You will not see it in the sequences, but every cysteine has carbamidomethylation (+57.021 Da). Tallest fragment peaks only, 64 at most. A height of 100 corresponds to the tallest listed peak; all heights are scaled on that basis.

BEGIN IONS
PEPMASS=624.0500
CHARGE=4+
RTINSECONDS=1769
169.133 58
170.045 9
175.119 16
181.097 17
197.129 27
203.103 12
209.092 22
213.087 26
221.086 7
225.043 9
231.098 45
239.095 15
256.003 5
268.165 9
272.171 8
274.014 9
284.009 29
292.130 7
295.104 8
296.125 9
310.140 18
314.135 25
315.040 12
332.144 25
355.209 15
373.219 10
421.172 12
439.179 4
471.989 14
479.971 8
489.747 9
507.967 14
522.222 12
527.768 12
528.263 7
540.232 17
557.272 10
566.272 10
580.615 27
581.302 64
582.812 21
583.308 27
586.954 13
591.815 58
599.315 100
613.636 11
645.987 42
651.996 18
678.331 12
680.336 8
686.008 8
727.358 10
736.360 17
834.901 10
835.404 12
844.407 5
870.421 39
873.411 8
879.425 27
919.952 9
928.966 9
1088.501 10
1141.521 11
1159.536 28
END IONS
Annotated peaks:
m/z 169.133: int(PV-CO)
m/z 175.119: y1
m/z 181.097: a2
m/z 197.129: int(PV)
m/z 203.103: int(TE-CO)
m/z 209.092: b2
m/z 213.087: int(DP)
m/z 231.098: int(TE)
m/z 268.165: int(PVA)
m/z 272.171: y2
m/z 292.130: b3-H2O
m/z 310.140: b3
m/z 314.135: int(TET-H2O)
m/z 332.144: int(TET)
m/z 355.209: y3-H2O
m/z 373.219: y3
m/z 421.172: b4-H2O
m/z 439.179: b4
m/z 522.222: b5-H2O
m/z 527.768: y9²⁺
m/z 540.232: b5
m/z 581.302: y5-H2O
m/z 582.812: y10-H2O²⁺
m/z 583.308: y10-NH3²⁺
m/z 591.815: y10²⁺
m/z 599.315: y5
m/z 651.996: y18³⁺
m/z 727.358: y13-H2O²⁺
m/z 834.901: y15-H2O²⁺
m/z 835.404: y15-H2O²⁺ 13C
m/z 870.421: y16-H2O²⁺
m/z 879.425: y16²⁺
m/z 919.952: y17-H2O²⁺
m/z 928.966: y17²⁺
Match: (-17.03)-QPTETPVASQSSDKPSRDPETPR
Probability: 99%
Could also be: -
Modified residues: cyclisation to pyroglutamate on the N-terminus
Mass error: -2.8 ppm
Explained intensity: 68%
Backbone bonds with an ion: 12 of 22
Measured neutral mass: 2492.171 Da
Order not fixed by the main ion series: Q1-P2, A8-D13, P15-D18, P19-E20

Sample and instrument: Origin (species): Homo sapiens. The protease used was trypsin. Frag. method: HCD.